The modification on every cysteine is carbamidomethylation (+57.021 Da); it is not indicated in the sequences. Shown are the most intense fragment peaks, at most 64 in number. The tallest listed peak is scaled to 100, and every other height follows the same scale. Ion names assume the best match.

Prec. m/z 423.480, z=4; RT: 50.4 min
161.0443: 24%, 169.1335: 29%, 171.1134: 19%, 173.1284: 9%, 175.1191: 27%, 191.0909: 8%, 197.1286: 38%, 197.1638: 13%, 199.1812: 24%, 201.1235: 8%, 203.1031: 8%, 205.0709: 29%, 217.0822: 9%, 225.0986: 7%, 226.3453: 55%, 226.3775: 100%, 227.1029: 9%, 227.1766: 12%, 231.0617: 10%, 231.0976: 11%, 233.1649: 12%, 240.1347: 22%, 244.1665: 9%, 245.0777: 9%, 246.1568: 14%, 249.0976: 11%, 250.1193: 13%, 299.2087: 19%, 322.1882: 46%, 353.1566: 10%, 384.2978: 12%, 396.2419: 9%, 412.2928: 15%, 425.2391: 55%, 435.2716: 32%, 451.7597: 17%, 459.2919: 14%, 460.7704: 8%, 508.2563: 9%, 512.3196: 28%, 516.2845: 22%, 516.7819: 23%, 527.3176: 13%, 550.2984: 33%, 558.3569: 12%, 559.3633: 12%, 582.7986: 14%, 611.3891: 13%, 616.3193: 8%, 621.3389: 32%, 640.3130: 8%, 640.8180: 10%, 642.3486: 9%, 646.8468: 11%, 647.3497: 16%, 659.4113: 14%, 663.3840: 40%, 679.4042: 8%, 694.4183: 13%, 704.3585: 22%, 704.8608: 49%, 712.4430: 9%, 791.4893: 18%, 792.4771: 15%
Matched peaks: y1 = 175.1191, b3 = 299.2087, y2 = 322.1882, a4 = 384.2978, y6++ = 396.2419, b4 = 412.2928, y3 = 435.2716, y7-H2O++ = 451.7597, y7++ = 460.7704, y8-H2O++ = 516.2845, y8-H2O++ M+1 = 516.7819, b5 = 527.3176, y4 = 550.2984, y9++ = 582.7986, y10++ = 640.3130, y10++ M+1 = 640.8180, b6 = 642.3486, y5 = 663.3840
Candidate sequences:
1) KIGLDDEEKLDLFR (very strong)
Modifications: none | Formula: C75H123N19O25 | Matched intensity: 29% | Backbone bonds with an ion: 11 of 13 | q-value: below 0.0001 | Source protein: Unconventional myosin-VI (MYO6, Q9UM54) | Position in protein: 326-339 | Taxon: Homo sapiens | Measured neutral mass: 1689.891 Da | Order not fixed by the main ion series: K1-G3

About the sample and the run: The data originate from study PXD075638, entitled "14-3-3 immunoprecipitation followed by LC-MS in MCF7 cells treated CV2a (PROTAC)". The sample derives from Homo sapiens. Digestion enzyme: trypsin. The instrument was Orbitrap Exploris 480, and the fragmentation method was HCD.